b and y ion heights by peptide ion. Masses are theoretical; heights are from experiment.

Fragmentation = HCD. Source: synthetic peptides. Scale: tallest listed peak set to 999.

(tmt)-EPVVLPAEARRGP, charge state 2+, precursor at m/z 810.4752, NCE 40
1291.757  20 (b10)
1261.738  250 (y12)
1164.685  70 (y11)
1065.616  60 (y10)
1064.619  30 (b8)
966.548  60 (y9)
853.464  170 (y8)
767.486  170 (b5)
756.411  30 (y7)
752.943  10 (b12 2+)
724.433  50 (b11 2+)
654.402  300 (b4)
646.382  20 (b10 2+)
631.372  260 (y12 2+)
582.846  30 (y11 2+)
556.331  190 (y5)
555.334  240 (b3)
533.312  20 (y10 2+)
485.294  20 (y4)
456.266  120 (b2)
427.236  20 (y8 2+)
359.213  999 (b1)
329.193  180 (y3)
173.092  30 (y2)
116.071  20 (y1)

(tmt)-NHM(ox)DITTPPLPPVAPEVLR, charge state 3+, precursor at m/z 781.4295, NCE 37
1486.863  10 (y14)
1385.815  10 (y13)
1365.703  20 (b10)
1284.767  170 (y12)
1187.715  250 (y11)
1090.662  90 (y10)
1058.514  90 (b7)
977.578  999 (y9)
957.466  80 (b6)
880.525  500 (y8)
865.461  20 (b14 2+)
856.418  100 (b5)
783.472  130 (y7)
743.334  200 (b4)
684.404  240 (y6)
642.887  280 (y12 2+)
628.307  40 (b3)
613.367  250 (y5)
594.361  50 (y11 2+)
529.761  30 (b7 2+)
516.314  10 (y4)
489.293  619 (y9 2+)
481.272  180 (b2)
479.237  40 (b6 2+)
440.766  180 (y8 2+)
428.713  130 (b5 2+)
387.271  70 (y3)
372.171  549 (b4 2+)
344.213  80 (b1)
314.657  70 (b3 2+)
307.187  30 (y5 2+)
288.203  20 (y2)
241.140  20 (b2 2+)
175.119  130 (y1)

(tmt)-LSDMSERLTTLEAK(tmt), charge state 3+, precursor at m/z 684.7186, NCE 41
1605.836  30 (b12)
1048.529  20 (b7)
1004.619  180 (y7)
891.535  250 (y6)
855.451  200 (y13 2+)
838.940  50 (b13 2+)
811.935  50 (y12 2+)
803.421  190 (b12 2+)
790.487  310 (y5)
763.386  290 (b5)
754.421  480 (y11 2+)
738.900  60 (b11 2+)
689.440  320 (y4)
688.901  40 (y10 2+)
682.358  60 (b10 2+)
676.354  340 (b4)
645.385  40 (y9 2+)
631.834  20 (b9 2+)
580.864  200 (y8 2+)
576.355  559 (y3)
545.313  999 (b3)
524.768  220 (b7 2+)
447.313  749 (y2)
430.286  140 (b2)
376.276  679 (y1)
343.254  460 (b1)

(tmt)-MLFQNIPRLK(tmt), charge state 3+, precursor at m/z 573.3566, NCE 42
1244.768  80 (y8)
1097.699  90 (y7)
976.549  80 (b6)
969.641  100 (y6)
863.465  569 (b5)
749.422  500 (b4)
742.514  280 (y4)
679.430  300 (y9 2+)
622.887  170 (y8 2+)
621.363  629 (b3)
615.355  140 (b8 2+)
549.353  130 (y7 2+)
489.360  509 (y2)
474.295  799 (b2)
428.303  70 (y5 2+)
376.276  999 (y1)
371.760  150 (y4 2+)
361.211  609 (b1)

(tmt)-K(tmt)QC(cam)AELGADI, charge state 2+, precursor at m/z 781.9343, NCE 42
1245.703  20 (b7)
1188.681  10 (b6)
1075.597  80 (b5)
946.554  40 (b4)
875.517  40 (b3)
716.387  70 (b9 2+)
715.487  50 (b2)
658.873  30 (b8 2+)
623.355  240 (b7 2+)
594.844  150 (b6 2+)
587.428  130 (b1)
538.302  999 (b5 2+)
247.129  120 (y2)
132.102  60 (y1)

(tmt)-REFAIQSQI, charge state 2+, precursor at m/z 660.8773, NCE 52
974.562  50 (b6)
846.503  200 (b5)
733.419  999 (b4)
662.382  924 (b3)
515.314  425 (b2)
487.785  125 (b6 2+)
423.755  200 (b5 2+)
386.271  824 (b1)
367.213  725 (b4 2+)
132.102  375 (y1)

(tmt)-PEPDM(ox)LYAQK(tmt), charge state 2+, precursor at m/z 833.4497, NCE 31
1290.624  90 (b9)
1210.634  380 (y8)
1091.528  70 (b7)
998.554  180 (y6)
851.519  170 (y5)
815.381  130 (b5)
738.435  240 (y4)
668.345  739 (b4)
575.371  220 (y3)
504.334  240 (y2)
456.266  999 (b2)
376.276  270 (y1)

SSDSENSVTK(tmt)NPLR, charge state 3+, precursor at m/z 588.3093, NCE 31
838.444  120 (y13 2+)
794.928  999 (y12 2+)
737.415  789 (y11 2+)
693.899  380 (y10 2+)
629.377  809 (y9 2+)
572.356  350 (y8 2+)
528.840  220 (y7 2+)
499.299  90 (y4)
479.306  380 (y6 2+)
428.782  50 (y5 2+)
385.256  120 (y3)
377.130  60 (b4)
290.098  80 (b3)
288.203  70 (y2)
175.119  350 (y1)
175.071  240 (b2)

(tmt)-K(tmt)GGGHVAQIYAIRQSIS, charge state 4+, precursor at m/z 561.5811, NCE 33
1178.653  40 (y10)
1050.594  120 (y9)
1013.092  10 (b15 2+)
937.510  360 (y8)
774.447  300 (y7)
758.492  10 (b4)
713.425  30 (b16 3+)
703.410  130 (y6)
675.730  280 (b15 3+)
653.903  130 (b9 2+)
646.719  50 (b14 3+)
604.033  60 (b13 3+)
597.361  649 (b8 2+)
590.326  80 (y5)
533.332  659 (b7 2+)
514.305  20 (b11 3+)
497.814  370 (b6 2+)
490.626  10 (b10 3+)
448.279  999 (b5 2+)
436.271  140 (b9 3+)
398.577  719 (b8 3+)
379.750  40 (b4 2+)
355.891  240 (b7 3+)
332.211  160 (b6 3+)
299.189  160 (b5 3+)
219.134  20 (y2)
110.071  70 (H immonium)
106.050  70 (y1)

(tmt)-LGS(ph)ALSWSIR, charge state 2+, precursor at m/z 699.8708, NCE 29
832.468  999 (y7)
761.430  300 (y6)
751.395  400 (b5)
648.346  749 (y5)
567.274  110 (b3)
561.314  460 (y4)
400.276  270 (b2)
375.235  470 (y3)
343.254  829 (b1)
288.203  270 (y2)